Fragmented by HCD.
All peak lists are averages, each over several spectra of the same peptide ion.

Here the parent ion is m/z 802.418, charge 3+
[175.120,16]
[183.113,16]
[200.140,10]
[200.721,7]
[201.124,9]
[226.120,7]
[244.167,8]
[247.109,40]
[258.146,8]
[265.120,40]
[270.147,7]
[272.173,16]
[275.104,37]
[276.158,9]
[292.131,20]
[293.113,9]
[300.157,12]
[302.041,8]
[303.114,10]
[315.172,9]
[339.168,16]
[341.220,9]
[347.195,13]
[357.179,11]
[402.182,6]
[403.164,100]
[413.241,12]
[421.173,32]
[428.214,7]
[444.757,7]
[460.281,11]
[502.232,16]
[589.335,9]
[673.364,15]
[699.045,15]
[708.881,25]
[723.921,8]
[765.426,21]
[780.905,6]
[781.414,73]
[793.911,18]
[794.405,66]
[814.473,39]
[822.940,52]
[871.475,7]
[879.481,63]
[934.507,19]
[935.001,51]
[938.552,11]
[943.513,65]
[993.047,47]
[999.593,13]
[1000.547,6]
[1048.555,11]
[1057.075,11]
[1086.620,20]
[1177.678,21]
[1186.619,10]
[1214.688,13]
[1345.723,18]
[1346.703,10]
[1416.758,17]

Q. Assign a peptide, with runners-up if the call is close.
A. EYQVQLDIAMQSGKPKEIAEK, probability 99%

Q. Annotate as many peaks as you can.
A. y2-H2O at 258.146 | a2 at 265.120 | b2-H2O at 275.104 | y2 at 276.158 | int. YQ at 292.131 | b2 at 293.113 | int. DIA at 300.157 | int. VQL at 341.220 | y3 at 347.195 | int. QLD at 357.179 | b3-H2O at 403.164 | int. LDIA at 413.241 | b3 at 421.173 | y4 at 460.281 | b4-H2O at 502.232 | y12^2+ at 673.364 | y13^2+ at 708.881 | y14^2+ at 765.426 | y7 at 814.473 | y15^2+ at 822.940 | y16^2+ at 879.481 | y17-H2O^2+ at 934.507 | y17-NH3^2+ at 935.001 | y17^2+ at 943.513 | y18^2+ at 993.047 | y9 at 999.593 | y19-NH3^2+ at 1048.555 | y19^2+ at 1057.075 | y10 at 1086.620 | y11 at 1214.688 | y12 at 1345.723 | y13 at 1416.758